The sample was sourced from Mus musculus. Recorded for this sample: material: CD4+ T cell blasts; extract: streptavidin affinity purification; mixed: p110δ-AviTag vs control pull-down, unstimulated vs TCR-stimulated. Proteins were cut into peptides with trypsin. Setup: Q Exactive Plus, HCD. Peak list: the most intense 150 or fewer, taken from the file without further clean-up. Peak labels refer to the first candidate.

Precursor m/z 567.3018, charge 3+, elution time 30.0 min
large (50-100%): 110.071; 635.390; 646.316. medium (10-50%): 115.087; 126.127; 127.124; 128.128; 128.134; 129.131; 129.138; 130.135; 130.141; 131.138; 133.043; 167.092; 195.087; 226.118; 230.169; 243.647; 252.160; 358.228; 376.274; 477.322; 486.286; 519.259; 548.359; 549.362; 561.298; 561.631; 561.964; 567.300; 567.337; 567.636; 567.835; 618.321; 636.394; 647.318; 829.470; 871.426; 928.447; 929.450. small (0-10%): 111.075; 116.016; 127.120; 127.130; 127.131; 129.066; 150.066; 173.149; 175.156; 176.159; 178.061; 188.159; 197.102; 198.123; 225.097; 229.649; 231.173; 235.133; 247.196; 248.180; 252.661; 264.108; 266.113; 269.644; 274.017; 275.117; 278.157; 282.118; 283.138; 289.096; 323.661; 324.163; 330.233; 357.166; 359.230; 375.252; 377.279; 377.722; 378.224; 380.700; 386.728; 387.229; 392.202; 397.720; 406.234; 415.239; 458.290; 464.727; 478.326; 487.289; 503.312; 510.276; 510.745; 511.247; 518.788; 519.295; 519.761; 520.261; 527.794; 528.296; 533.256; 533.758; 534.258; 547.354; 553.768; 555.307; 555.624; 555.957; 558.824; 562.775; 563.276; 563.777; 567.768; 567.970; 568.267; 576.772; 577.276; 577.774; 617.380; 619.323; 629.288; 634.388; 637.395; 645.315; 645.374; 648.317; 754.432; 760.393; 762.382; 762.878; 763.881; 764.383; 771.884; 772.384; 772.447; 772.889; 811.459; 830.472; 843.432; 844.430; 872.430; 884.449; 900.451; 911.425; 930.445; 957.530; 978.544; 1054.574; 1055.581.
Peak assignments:
imm(H) 110.071
y4 635.390
b3 646.316
y3 548.359
cleaved tag 230.169
tag reporter 129.131
tag reporter 129.138
b2 486.286
tag reporter 127.124
tag reporter 128.128
tag reporter 128.134
tag reporter 131.138
tag reporter 126.127
y2 477.322
b6 928.447
precursor+++ 567.300
tag reporter 130.135
tag reporter 130.141
b1 358.228
y1 376.274
precursor+++ 13C 567.636
int. GH-CO 167.092
precursor-H2O+++ 13C 561.631
a3 618.321
precursor-H2O+++ 561.298
b5 871.426
y4 13C 636.394
precursor-H2O+++ 13C2 561.964
int. GH 195.087
b3 13C 647.318
int. PQ 226.118
imm(C(cam)) 133.043
y6 829.470
b6 13C 929.450
y3 13C 549.362
y5-H2O++ 377.722
a5 843.432
y5++ 386.728
precursor+++ 13C2 567.970
b8++ 576.772
b7++ 533.256
b2 13C 487.289
y4-H2O 617.380
int. HS 225.097
a1 330.233
y8++ 527.794
b5 13C 872.430
b7++ 13C 533.758
y2 13C 478.326
y5 772.447
b8++ 13C 577.276
b6-NH3 911.425
int. PQG 283.138
a6 900.451
imm(H) 13C 111.075
a3 13C 619.323
a2 458.290
y8++ 13C 528.296
int. GHS-H2O 264.108
y6 13C 830.472
a5 13C 844.430
b3-NH3 629.288
cleaved tag 13C 231.173
y5-H2O 754.432
b3 13C2 648.317
int. GHS 282.118
y8 1054.574
y8-H2O++ 518.788
int. PQ-CO 198.123
y5++ 13C 387.229
y6-H2O 811.459
int. QC[+57.0215] 289.096
b7++ 13C2 534.258
y6-H2O++ 406.234
int. HS-CO 197.102
y6++ 415.239
tag reporter 127.130
tag reporter 127.131
b8++ 13C2 577.774
b1 13C 359.230
y4 13C2 637.395
y1 13C 377.279
tag reporter 127.120
y7 957.530
y5-H2O++ 13C 378.224
y8 13C 1055.581
Best candidate: [+229.1629]-QQC[+57.0215]PQGHSATK[+229.1629]
Certainty: 99%
Modified residues: a TMT 6/10/11-plex tag on the N-terminus, carbamidomethylation on C3 and a TMT 6/10/11-plex tag on K11
Monoisotopic mass: 1698.8877 Da
Matched intensity: 81%
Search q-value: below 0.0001
Protein: Nucleolar and spindle-associated protein 1 (Nusap1, Q9ERH4)
Residues: 254-264
Species: Mus musculus
Precursor neutral mass: 1698.884 Da
Residues whose order the peaks leave open: none